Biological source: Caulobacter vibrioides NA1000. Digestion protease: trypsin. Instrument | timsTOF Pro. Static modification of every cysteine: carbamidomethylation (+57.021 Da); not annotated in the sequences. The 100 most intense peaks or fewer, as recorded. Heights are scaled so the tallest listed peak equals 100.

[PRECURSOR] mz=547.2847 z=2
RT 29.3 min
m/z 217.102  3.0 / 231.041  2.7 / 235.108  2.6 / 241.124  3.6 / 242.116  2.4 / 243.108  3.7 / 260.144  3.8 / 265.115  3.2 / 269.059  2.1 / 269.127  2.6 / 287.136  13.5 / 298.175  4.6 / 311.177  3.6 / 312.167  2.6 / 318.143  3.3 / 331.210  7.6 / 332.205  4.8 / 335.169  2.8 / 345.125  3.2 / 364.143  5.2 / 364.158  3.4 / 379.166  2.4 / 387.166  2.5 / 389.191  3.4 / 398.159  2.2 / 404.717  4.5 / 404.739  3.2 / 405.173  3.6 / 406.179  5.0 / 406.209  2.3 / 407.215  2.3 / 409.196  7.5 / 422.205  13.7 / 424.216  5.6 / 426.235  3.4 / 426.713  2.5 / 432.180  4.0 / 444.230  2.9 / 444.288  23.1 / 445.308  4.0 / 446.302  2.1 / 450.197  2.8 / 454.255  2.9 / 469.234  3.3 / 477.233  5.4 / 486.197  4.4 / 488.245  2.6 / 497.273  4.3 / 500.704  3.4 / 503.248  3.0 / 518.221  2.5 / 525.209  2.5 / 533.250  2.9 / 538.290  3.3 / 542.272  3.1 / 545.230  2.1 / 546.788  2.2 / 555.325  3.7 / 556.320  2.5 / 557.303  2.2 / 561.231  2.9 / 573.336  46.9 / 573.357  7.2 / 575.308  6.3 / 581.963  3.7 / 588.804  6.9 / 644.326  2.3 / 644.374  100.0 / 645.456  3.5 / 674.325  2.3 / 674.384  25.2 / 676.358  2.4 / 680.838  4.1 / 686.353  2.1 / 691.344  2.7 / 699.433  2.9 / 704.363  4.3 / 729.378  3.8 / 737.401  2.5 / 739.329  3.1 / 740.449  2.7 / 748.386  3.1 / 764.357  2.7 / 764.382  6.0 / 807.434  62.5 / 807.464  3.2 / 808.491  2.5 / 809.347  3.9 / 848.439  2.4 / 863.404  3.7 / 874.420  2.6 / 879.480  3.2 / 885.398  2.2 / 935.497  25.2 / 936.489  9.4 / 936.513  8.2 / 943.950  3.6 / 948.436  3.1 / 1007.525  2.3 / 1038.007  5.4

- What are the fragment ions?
  y6	644.374
y7	807.434
y5	573.336
y9	935.497
y4	444.288
a5	422.205
b4	287.136
y3	331.210
int(YAQ[Deamidated]L)	477.233
p-H2O^2	538.290
b5	450.197
int(AY)	235.108
b4-H2O	269.127

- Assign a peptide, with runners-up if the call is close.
  SAGAYAQ[Deamidated]LVGR, high

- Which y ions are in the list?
  y3, y4, y5, y6, y7 and y9.

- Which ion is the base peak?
  m/z: 644.374 | Ion: y6 | Description: the last 6 residues (AQLVGR), charge 1+

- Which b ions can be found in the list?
  b4 and b5.